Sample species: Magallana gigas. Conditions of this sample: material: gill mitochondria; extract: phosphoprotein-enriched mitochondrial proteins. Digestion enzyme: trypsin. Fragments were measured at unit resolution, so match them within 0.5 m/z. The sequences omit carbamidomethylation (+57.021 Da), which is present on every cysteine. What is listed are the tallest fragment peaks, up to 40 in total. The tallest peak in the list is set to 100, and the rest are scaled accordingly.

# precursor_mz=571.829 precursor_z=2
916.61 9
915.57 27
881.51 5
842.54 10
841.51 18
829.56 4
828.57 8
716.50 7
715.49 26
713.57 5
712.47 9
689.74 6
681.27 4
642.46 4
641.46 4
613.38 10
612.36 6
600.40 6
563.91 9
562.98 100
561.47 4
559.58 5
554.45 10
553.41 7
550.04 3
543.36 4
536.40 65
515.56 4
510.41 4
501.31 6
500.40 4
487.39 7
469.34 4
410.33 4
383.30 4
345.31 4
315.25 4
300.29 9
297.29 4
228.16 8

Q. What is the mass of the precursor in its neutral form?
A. Applying (m/z − 1.00728) × 2 yields 1141.643 Da.

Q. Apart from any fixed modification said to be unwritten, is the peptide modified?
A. No, none to report.

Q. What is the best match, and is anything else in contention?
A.
- INSIDLNVVR (99%)

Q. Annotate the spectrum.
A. 562.98 precursor-H2O²⁺, 915.57 y8, 715.49 y6, 841.51 a8, 916.61 y8 M+1, 828.57 y7, 228.16 b2, 487.39 y4, 716.50 y6 M+1, 600.40 y5, 543.36 b5, 315.25 b3, 829.56 y7 M+1, 410.33 b4-H2O, 469.34 y4-H2O, 297.29 b3-H2O

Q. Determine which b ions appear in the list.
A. b2, b3 and b5.

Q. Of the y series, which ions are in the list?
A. y4, y5, y6, y7 and y8.